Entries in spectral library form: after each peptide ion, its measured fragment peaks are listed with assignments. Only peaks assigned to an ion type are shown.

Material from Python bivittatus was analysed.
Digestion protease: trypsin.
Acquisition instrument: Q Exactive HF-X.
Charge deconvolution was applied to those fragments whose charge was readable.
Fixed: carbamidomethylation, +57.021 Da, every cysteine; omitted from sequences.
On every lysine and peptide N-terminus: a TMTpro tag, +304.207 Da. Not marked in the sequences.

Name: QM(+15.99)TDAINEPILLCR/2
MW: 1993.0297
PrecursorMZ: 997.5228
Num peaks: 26
175.119 28 y1
305.214 23 cleaved tag
318.123 13 y2-NH3
335.150 11 y2
405.278 27 a1
433.273 49 b1
448.233 9 y3
516.310 10 b2-CH4SO
561.317 13 y4
732.385 39 b4-CH4SO
754.427 8 y6-NH3
771.454 83 y6
796.382 14 b4
803.422 17 b5-CH4SO
867.419 13 b5
916.507 14 b6-CH4SO
980.502 15 b6
1014.540 29 y8
1030.552 10 b7-CH4SO
1127.623 15 y9
1159.593 39 b8-CH4SO
1198.661 100 y10
1223.589 30 b8
1313.688 37 y11
1414.735 23 y12
1497.772 41 y13-CH4SO
Chance of being right: 99%

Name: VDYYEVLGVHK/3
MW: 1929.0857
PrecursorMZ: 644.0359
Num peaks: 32
110.072 31 H immonium
136.076 47 Y immonium
213.159 2 int(VL)
237.134 2 int(VH)
270.181 3 int(VLG)
293.113 6 int(YE)
294.156 3 int(GVH)
305.214 20 cleaved tag
376.288 3 a1
404.283 9 b1
451.320 66 y1
519.310 24 b2
570.368 6 y2-H2O
588.378 100 y2
654.378 3 a3
682.373 46 b3
687.447 10 y3
744.469 36 y4
817.442 4 a4
845.437 35 b4
857.553 19 y5
946.484 5 a5
956.620 6 y6
974.479 73 b5
1045.552 3 a6
1073.547 27 b6
1085.663 3 y7
1186.630 6 b7
1243.653 10 b8
1248.725 2 y8
1342.722 2 b9
1930.091 7 parent
Chance of being right: 99%

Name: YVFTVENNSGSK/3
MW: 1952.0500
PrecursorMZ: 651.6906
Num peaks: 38
120.081 44 F immonium
136.076 3 Y immonium
173.128 11 int(TV-CO)
174.087 3 int(NS-CO)
184.072 6 int(NS-H2O)
201.123 11 int(TV)
202.082 7 int(NS)
226.082 11 int(EN-H2O)
229.093 9 int(NN)
229.118 9 int(VE)
244.093 5 int(EN)
305.214 19 cleaved tag
316.125 3 int(NNS)
440.283 12 a1
451.320 59 y1
468.278 62 b1
520.341 4 y2-H2O
538.352 47 y2
567.347 100 b2
577.363 8 y3-H2O
595.374 76 y3
664.395 10 y4-H2O
682.406 41 y4
686.420 9 a3
714.415 77 b3
779.422 6 y5-NH3
787.468 8 a4
796.449 10 y5
797.452 100 b4-H2O
815.463 87 b4
886.537 5 a5
893.465 8 y6-NH3
896.520 9 b5-H2O
910.491 6 y6
914.531 19 b5
1022.508 5 y7-NH3
1043.574 18 b6
1157.619 4 b7
Chance of being right: 99%

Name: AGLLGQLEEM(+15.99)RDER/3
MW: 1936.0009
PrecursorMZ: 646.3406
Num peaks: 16
112.087 6 R-NH3 immonium
158.093 6 y1-NH3
175.119 39 y1
286.151 4 y2-H2O
304.162 100 y2
305.214 19 cleaved tag
376.252 6 b1
419.189 5 y3
433.274 8 b2
546.360 28 b3
575.291 4 y4
658.327 5 y5-CH4SO
659.442 11 b4
716.463 7 b5
787.369 6 y6-CH4SO
844.522 9 b6
Chance of being right: 99%

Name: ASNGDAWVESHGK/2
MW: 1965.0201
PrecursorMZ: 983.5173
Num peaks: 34
110.071 2 H immonium
305.214 6 cleaved tag
348.256 3 a1
376.251 12 b1
451.319 6 y1
463.283 4 b2
508.341 23 y2
577.326 4 b3
634.348 2 b4
645.400 12 y3
732.432 17 y4
749.374 19 b5
820.411 11 b6
843.463 3 y5-H2O
861.474 12 y5
960.543 8 y6
978.496 4 a7
1006.490 12 b7
1077.564 1 a8
1105.558 9 b8
1146.622 6 y7
1217.659 14 y8
1234.601 11 b9
1303.631 1 b10-H2O
1321.634 4 b10
1332.688 1 y9
1389.706 3 y10
1430.700 2 a11
1440.678 2 b11-H2O
1458.692 4 b11
1503.753 2 y11
1515.712 2 b12
1590.781 6 y12
1966.024 100 parent
Chance of being right: 99%